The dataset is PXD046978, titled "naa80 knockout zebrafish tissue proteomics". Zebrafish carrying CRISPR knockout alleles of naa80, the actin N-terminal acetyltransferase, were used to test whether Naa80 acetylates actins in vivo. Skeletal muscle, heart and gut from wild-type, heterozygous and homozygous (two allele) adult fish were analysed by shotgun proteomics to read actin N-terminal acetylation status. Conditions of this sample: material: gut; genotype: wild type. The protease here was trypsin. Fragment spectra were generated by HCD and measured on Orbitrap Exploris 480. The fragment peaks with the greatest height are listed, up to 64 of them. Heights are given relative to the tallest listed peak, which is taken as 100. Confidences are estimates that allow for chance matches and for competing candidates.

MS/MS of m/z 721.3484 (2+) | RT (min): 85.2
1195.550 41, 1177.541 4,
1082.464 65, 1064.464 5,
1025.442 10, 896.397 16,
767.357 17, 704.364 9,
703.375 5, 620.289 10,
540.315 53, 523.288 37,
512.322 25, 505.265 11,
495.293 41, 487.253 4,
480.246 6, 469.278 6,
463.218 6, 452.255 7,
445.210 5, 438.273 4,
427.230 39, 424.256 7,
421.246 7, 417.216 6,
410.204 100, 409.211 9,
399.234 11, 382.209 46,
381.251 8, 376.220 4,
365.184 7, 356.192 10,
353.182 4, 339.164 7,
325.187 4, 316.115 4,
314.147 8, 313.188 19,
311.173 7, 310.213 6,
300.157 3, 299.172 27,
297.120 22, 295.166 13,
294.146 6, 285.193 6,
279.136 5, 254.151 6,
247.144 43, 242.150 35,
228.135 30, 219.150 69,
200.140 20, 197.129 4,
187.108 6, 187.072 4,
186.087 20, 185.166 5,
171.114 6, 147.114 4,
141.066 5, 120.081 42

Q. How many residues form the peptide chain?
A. Residue count: 12.

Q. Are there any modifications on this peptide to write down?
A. No.

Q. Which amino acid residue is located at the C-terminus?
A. The residue is lysine (K).

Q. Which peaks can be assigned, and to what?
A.
- 147.114: y1 +K
- 376.220: y3 +QT
- 505.265: y4 +E
- 620.289: y5 +D
- 767.357: y6 +F
- 896.397: y7 +E
- 1025.442: y8 +E
- 1082.464: y9 +G
- 1195.550: y10 +I
- 247.144: b2 +FV
- 487.253: y4-H2O
- 1064.464: y9-H2O
- 1177.541: y10-H2O
- 219.150: a2
- 300.157: internal IGE
- 316.115: internal GEE
- 120.081: imm. F

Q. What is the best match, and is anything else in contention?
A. FVIGEEFDEQTK
Confidence: very high, 99%